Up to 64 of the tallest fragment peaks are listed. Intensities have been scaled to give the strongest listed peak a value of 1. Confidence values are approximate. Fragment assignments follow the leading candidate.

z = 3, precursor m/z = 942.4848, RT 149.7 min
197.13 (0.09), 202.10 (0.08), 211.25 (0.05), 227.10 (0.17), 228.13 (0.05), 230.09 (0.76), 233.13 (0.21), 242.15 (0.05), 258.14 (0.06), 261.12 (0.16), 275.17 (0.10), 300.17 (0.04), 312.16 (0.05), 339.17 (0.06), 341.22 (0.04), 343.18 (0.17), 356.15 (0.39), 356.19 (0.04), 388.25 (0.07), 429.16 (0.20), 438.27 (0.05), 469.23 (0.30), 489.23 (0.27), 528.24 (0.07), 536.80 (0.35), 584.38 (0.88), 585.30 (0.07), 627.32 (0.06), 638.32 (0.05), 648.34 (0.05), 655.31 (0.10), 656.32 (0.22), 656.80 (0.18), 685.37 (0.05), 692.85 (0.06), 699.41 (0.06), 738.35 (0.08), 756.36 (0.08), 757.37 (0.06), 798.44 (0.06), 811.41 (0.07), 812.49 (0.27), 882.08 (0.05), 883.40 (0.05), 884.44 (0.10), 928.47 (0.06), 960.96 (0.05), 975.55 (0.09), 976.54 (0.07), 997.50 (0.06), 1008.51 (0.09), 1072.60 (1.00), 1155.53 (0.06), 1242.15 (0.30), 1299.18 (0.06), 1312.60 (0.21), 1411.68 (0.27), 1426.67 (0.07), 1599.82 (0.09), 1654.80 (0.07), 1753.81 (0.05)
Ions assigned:
int VP	197.13
a1	202.10
int PE	227.10
b1	230.09
int PY-CO	233.13
int IQ	242.15
y2-NH3	258.14
int PY	261.12
y2	275.17
int LW	300.17
int VIQ	341.22
b2	343.18
int PEE	356.15
y3	388.25
int PSED	429.16
int PVIQ	438.27
int LPEE	469.23
int PYLD	489.23
y9^2	536.80
y5	584.38
int PEELW	655.31
y6	699.41
int PEELWT	756.36
y7	812.49
y8	975.55
y9	1072.60
y21^2	1242.15
y14	1599.82
Candidate sequences:
1. [+43.0058]-WLPEELWTKPSEDVPYLDPVIQK (probable, 90%)
Mods: carbamylation on the N-terminus; Chemical formula: C133H197N29O39; Calculated mass: 2824.4323 Da; Backbone bonds with an ion: 10 of 22; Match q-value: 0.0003; Protein's organism: Nematostella vectensis; Measured neutral mass: 2824.433 Da

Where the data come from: The sample analysed here came from Nematostella vectensis. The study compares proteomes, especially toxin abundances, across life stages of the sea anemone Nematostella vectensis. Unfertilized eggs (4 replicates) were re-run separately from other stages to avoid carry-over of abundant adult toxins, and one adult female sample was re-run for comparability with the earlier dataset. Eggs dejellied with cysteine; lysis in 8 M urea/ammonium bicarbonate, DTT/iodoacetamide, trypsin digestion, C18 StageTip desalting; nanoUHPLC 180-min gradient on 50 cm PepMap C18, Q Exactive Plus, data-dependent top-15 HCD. Digestion of the proteins employed trypsin. The peptide ions were fragmented by HCD.